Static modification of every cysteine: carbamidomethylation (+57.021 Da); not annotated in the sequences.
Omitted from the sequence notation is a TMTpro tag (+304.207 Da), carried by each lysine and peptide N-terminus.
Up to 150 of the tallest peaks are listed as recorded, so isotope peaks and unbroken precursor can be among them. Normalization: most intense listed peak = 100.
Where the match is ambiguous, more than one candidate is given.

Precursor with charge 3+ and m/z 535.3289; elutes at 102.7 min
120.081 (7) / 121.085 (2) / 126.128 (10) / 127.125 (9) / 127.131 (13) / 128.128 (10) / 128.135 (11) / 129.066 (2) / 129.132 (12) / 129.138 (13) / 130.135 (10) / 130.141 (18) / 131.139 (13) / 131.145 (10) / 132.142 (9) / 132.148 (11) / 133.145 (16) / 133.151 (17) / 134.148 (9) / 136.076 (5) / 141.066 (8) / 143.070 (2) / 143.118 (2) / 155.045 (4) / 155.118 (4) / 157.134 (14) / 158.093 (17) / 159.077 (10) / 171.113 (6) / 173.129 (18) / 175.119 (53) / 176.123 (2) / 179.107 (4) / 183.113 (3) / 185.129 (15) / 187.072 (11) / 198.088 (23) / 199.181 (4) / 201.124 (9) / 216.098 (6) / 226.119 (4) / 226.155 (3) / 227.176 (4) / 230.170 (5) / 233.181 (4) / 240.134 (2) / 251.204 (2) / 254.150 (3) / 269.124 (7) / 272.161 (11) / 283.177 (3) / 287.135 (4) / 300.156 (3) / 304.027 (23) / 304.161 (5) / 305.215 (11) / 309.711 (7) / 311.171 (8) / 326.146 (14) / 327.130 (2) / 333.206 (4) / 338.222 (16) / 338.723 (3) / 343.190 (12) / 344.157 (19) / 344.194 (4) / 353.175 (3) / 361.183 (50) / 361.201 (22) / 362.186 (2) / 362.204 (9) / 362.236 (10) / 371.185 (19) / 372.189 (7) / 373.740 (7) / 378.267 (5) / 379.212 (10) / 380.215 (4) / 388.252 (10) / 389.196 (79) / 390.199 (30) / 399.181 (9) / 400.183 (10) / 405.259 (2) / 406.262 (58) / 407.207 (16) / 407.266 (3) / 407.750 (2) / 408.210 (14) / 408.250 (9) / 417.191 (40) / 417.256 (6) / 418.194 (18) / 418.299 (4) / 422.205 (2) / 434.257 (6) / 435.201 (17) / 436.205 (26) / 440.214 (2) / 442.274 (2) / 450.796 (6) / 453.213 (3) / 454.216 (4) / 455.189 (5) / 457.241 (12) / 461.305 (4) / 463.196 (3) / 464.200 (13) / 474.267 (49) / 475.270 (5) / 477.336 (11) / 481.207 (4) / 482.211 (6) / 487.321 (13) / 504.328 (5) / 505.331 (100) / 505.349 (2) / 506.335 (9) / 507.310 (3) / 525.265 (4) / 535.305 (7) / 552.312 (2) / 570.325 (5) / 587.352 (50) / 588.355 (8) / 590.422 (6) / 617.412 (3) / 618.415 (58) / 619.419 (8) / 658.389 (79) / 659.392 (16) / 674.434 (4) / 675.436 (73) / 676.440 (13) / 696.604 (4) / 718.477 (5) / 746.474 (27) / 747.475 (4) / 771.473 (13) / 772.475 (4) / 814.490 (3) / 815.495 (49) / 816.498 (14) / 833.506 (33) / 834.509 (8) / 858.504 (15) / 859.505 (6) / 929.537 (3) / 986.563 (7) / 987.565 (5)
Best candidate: TVLGASLALLGER - 99%
Modified residues: only the fixed ones; Chemical formula: C65[13C]7H127N17[15N]2O21; Monoisotopic mass: 1602.9629 Da; Precursor mass error: +1.2 ppm; Intensity explained: 67%; Bonds covered: 12 of 12; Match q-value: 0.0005; Species: Rattus norvegicus; Measured neutral mass: 1602.965 Da; Cleavage: one end was not made by the enzyme; Order not shown by the fragments: none
Marked peaks: y1 (175.119) | y2 (304.161) | y3 (361.183) | y4 (474.267) | y5 (587.352) | y6 (658.389) | y7 (771.473) | y8 (858.504) | y9 (929.537) | y10 (986.563) | b1 (406.262) | b2 (505.331) | b3 (618.415) | b4 (675.436) | b5 (746.474) | b6 (833.506) | y1-NH3 (158.093) | y2-NH3 (287.135) | y3-NH3 (344.157) | y4-NH3 (457.241) | y5-NH3 (570.325) | b2-H2O (487.321) | b6-H2O (815.495) | a1 (378.267) | a2 (477.336) | a3 (590.422) | a5 (718.477) | GA internal (129.066) | AS-H2O internal (141.066) | LG-CO internal (143.118) | LA-CO internal (157.134) | AS internal (159.077) | LG internal (171.113) | SL-CO internal (173.129) | SL-H2O internal (183.113) | LA internal (185.129) | GE internal (187.072) | GAS-H2O internal (198.088) | LL-CO internal (199.181) | SL internal (201.124) | GAS internal (216.098) | LL internal (227.176) | ASL-H2O internal (254.150) | ASL internal (272.161) | LGE internal (300.156) | intact tag (305.215) | reporter ion (126.128) | reporter ion (127.125) | reporter ion (127.131) | reporter ion (128.128) | reporter ion (128.135) | reporter ion (129.132) | reporter ion (129.138) | reporter ion (130.135) | reporter ion (130.141) | reporter ion (131.139) | reporter ion (131.145) | reporter ion (132.142) | reporter ion (132.148) | reporter ion (133.145) | reporter ion (133.151) | reporter ion (134.148) | y1 isotope (176.123) | y3 isotope (362.186) | b1 isotope (407.266) | y4 isotope (475.270) | b2 isotope (506.335) | y5 isotope (588.355) | b3 isotope (619.419) | y6 isotope (659.392) | b4 isotope (676.440) | b5 isotope (747.475) | y7 isotope (772.475) | b6-H2O isotope (816.498) | b6 isotope (834.509) | y8 isotope (859.505) | y10 isotope (987.565)

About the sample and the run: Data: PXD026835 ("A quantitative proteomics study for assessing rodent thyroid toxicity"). Sampled organism(s): Rattus norvegicus. Sample details: strain: Wistar (RjHan:WI), male; material: liver; fraction: 2. Digestion: trypsin. MS2 spectra: HCD, acquired on Q Exactive HF.